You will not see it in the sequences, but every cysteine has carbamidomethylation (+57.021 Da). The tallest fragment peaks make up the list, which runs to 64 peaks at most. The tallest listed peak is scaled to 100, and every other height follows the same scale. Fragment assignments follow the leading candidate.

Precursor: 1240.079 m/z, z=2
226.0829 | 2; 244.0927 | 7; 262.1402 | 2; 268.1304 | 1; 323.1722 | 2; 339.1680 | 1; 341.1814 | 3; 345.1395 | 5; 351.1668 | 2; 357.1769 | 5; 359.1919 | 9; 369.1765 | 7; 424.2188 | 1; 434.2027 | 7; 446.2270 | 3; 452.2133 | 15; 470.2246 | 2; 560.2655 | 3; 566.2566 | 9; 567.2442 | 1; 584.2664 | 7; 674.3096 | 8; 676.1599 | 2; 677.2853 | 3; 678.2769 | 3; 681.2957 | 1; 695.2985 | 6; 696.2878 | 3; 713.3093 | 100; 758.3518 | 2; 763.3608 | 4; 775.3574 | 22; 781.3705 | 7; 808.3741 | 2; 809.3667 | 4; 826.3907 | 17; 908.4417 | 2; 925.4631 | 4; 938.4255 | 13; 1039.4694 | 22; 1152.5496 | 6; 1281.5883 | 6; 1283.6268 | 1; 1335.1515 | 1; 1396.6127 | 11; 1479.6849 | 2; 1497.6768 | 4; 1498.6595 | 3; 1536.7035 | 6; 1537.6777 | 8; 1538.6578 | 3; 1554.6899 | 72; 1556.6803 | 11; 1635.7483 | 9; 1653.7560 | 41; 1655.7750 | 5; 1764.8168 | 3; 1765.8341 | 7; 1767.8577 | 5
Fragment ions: 713.3093 b7 | 1554.6899 y14 | 1653.7560 y15 | 1039.4694 y9 | 775.3574 y7 | 826.3907 b8 | 452.2133 b5-H2O | 938.4255 y8 | 1396.6127 y12 | 359.1919 y3 | 1635.7483 y15-H2O | 566.2566 b6-H2O | 674.3096 y6 | 1537.6777 y14-NH3 | 369.1765 b4 | 244.0927 internal NE | 584.2664 b6 | 1152.5496 y10 | 1281.5883 y11 | 695.2985 b7-H2O | 357.1769 internal NEI | 345.1395 internal TNE | 925.4631 b9 | 809.3667 b8-NH3 | 1497.6768 y13 | 446.2270 y4 | 696.2878 b7-NH3 | 341.1814 y3-H2O | 560.2655 y5 | 908.4417 b9-NH3 | 808.3741 b8-H2O | 470.2246 b5 | 351.1668 b4-H2O | 226.0829 internal NE-H2O | 262.1402 y2 | 567.2442 b6-NH3 | 339.1680 internal NEI-H2O | 268.1304 b3
Suggested sequence: LN(-nh3)GTTNEIVGTDEITYTNNSPDK
Match probability: 70%

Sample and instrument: The sample was taken from Flavobacterium johnsoniae. Conditions of this sample: strain: CJ1827 (streptomycin-resistant derivative of ATCC 17061); material: cell lysate; medium: Casitone Yeast Extract (CYE); extract: anti-GFP co-immunoprecipitation after DSSO cross-linking. Digestion was done with trypsin. Analysis was carried out on Q Exactive Plus. Charge deconvolution was applied to those fragments whose charge was readable.